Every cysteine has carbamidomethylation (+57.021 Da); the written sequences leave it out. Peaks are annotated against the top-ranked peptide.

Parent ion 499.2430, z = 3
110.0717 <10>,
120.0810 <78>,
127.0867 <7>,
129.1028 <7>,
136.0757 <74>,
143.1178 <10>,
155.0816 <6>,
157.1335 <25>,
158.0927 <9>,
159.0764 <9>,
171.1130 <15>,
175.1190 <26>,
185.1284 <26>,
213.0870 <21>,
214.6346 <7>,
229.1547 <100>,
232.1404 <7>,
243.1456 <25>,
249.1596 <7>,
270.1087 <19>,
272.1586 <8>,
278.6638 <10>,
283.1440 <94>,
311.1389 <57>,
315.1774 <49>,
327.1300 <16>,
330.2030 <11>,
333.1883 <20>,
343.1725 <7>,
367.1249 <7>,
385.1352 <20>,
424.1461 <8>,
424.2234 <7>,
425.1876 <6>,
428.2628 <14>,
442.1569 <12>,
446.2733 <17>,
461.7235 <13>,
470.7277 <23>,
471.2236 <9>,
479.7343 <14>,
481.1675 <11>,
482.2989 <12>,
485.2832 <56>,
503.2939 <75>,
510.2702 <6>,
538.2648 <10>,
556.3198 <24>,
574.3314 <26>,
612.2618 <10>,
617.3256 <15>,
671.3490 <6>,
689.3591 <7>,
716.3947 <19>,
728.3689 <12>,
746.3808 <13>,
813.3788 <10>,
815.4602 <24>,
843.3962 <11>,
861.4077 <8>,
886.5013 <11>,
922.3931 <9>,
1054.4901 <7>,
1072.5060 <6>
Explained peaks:
y1	175.1190
y2	232.1404
y3	333.1883
y4	446.2733
y5	503.2939
y6	574.3314
y7	689.3591
y8	746.3808
y9	861.4077
y10^2	479.7343
y12	1072.5060
b2	311.1389
b3	424.2234
b5	538.2648
b9	922.3931
y1-17	158.0927
y3-18	315.1774
y4-18	428.2628
y4-18^2	214.6346
y5-18	485.2832
y5-18^2	243.1456
y6-18	556.3198
y6-18^2	278.6638
y7-18	671.3490
y8-18	728.3689
y9-18	843.3962
y10-18^2	470.7277
y10-17^2	471.2236
y12-18	1054.4901
a2	283.1440
a5	510.2702
internal-GP-28	127.0867
internal-IG-28	143.1178
internal-GP	155.0816
internal-TG	159.0764
internal-IG	171.1130
internal-PD	213.0870
internal-GPD	270.1087
internal-GLT	272.1586
internal-GGPD	327.1300
internal-PDGD	385.1352
imm(F)	120.0810
imm(Y)	136.0757
Proposed peptides:
1. FYIGGPDGDAGLTGR (confidence 99%)
Modified residues: none
Chemical formula: C66H98N18O22
Calculated monoisotopic mass: 1494.7103 Da
Precursor error: -2.1 ppm
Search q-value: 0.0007
Observed mass: 1494.707 Da
Residues the ladder does not order: F1-Y2

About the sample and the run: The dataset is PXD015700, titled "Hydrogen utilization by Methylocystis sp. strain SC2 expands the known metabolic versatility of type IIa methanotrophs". Species sampled: Methylocystis hydrogenophila. Experimental condition: strain: SC2; material: cells. Enzyme: trypsin. The experiment used Q Exactive as its mass spectrometer.